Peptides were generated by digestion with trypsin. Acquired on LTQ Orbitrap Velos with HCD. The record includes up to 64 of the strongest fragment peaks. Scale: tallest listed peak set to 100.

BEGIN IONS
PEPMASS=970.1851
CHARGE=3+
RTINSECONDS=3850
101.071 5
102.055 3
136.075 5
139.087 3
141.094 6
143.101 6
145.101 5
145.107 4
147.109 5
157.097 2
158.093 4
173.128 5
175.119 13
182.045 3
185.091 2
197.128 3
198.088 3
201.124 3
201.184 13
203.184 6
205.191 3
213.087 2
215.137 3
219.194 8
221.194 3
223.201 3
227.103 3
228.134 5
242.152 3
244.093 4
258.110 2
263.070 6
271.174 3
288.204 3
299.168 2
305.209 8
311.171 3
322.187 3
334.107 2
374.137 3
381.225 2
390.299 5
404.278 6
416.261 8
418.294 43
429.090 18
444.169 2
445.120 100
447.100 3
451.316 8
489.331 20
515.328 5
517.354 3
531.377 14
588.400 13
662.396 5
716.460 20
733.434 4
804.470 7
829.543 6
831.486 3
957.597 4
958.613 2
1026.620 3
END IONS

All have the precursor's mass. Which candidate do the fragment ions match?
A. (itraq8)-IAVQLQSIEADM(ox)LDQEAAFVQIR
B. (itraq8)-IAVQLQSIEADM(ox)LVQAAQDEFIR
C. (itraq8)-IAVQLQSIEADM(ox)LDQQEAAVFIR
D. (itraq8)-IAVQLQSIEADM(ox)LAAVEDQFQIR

Candidate A: (itraq8)-IAVQLQSIEADM(ox)LDQEAAFVQIR.

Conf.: 0.99
Interpreted peaks:
mz,ion
101.071,imm. Q
102.055,imm. E
158.093,y1-NH3
175.119,y1
271.174,y2-NH3
288.204,y2
299.168,AVQ internal
305.209,tag ion
334.107,ADM(ox) internal
390.299,a1
416.261,y3
418.294,b1
444.169,DQEA internal
489.331,b2
515.328,y4
588.400,b3
662.396,y5
716.460,b4
733.434,y6
804.470,y7
829.543,b5
957.597,b6
958.613,b6+i
1026.620,b7-H2O